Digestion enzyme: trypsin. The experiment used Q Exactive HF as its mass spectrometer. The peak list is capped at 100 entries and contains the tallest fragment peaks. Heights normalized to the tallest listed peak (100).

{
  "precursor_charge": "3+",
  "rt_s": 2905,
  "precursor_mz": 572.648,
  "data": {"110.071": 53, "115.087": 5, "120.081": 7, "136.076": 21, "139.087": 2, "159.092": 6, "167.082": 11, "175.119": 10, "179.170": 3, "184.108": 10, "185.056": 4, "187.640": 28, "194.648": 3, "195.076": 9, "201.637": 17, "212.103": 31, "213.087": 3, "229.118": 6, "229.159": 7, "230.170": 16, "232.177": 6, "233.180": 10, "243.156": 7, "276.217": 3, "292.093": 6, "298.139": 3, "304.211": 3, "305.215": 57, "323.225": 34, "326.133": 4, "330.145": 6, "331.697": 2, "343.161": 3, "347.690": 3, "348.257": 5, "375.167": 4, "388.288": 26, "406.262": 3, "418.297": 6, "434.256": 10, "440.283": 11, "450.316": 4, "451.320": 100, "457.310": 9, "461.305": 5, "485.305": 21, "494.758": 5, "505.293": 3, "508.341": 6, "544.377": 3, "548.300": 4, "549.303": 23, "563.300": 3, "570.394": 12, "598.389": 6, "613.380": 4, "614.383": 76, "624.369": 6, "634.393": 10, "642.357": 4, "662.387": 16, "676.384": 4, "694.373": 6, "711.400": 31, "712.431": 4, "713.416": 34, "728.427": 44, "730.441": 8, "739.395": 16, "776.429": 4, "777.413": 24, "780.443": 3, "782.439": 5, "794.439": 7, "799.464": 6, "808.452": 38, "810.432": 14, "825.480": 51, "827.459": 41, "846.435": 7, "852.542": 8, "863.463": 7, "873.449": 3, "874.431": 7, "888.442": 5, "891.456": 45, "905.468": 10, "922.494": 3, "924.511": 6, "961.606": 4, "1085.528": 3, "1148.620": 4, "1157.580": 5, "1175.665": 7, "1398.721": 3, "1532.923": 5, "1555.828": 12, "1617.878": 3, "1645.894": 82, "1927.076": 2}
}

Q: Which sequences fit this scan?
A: [+304.2071]-PM[+15.9949]IDNPNYK[+304.2071] - high, 95%

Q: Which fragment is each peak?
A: 136.076 = imm Y | 305.215 = cleaved tag | 343.161 = internal IDN | 375.167 = internal PNY | 451.320 = y1 | 485.305 = b2-CH4SO | 549.303 = b2 | 598.389 = b3-CH4SO | 614.383 = y2 | 634.393 = a3 | 662.387 = b3 | 711.400 = y3-NH3 | 713.416 = b4-CH4SO | 728.427 = y3 | 777.413 = b4 | 808.452 = y4-NH3 | 825.480 = y4 | 827.459 = b5-CH4SO | 863.463 = a5 | 873.449 = b5-H2O | 874.431 = b5-NH3 | 891.456 = b5 | 922.494 = y5-NH3 | 924.511 = b6-CH4SO | 1085.528 = b7-NH3

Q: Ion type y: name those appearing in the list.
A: y1, y2, y3 and y4.

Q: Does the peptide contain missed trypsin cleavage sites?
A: No missed cleavages.

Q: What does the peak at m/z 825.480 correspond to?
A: The ion observed at m/z 825.480 is y4. It represents the last 4 residues (PNYK), charge 1+.